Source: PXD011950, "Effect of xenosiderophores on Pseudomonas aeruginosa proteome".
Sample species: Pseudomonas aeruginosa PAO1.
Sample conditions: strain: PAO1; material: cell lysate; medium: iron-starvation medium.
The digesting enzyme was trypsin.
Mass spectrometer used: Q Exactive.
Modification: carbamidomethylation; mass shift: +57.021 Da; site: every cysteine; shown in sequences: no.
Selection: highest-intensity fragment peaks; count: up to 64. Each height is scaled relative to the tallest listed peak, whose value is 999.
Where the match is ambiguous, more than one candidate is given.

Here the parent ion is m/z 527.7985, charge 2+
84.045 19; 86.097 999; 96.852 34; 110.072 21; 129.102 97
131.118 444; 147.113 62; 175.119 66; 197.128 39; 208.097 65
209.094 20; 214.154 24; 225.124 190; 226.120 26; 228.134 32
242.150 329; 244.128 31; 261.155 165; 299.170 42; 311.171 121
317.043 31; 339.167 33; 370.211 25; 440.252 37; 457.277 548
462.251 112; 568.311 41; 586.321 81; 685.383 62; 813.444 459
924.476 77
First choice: LQGAVEPVNK
ID confidence: 0.99
Mods: none; Elemental formula: C46H79N13O15; Mass error: +0.6 ppm; Protein match: DUF2059 domain-containing protein (PA0856, Q9I585); Residues: 154-163; Organism: Pseudomonas aeruginosa; Precursor neutral mass: 1053.582 Da; Order taken from the database: L1-Q2, P7-V8
Assignments: y1 +K (147.11) | y2 +N (261.16) | y4 +PV (457.28) | y5 +E (586.32) | y6 +V (685.38) | y8 +GA (813.44) | b2 +LQ (242.15) | b3 +G (299.17) | b4 +A (370.21) | y1-H2O (129.10) | y2-NH3 (244.13) | y4-NH3 (440.25) | y5-H2O (568.31) | y9-NH3 (924.48) | y9-H2O(2+) (462.25) | b2-NH3 (225.12) | a2 (214.15) | int PV (197.13) | int GAV (228.13) | int PVN (311.17) | Imm-E-H2O (84.05) | Imm-L/I (86.10)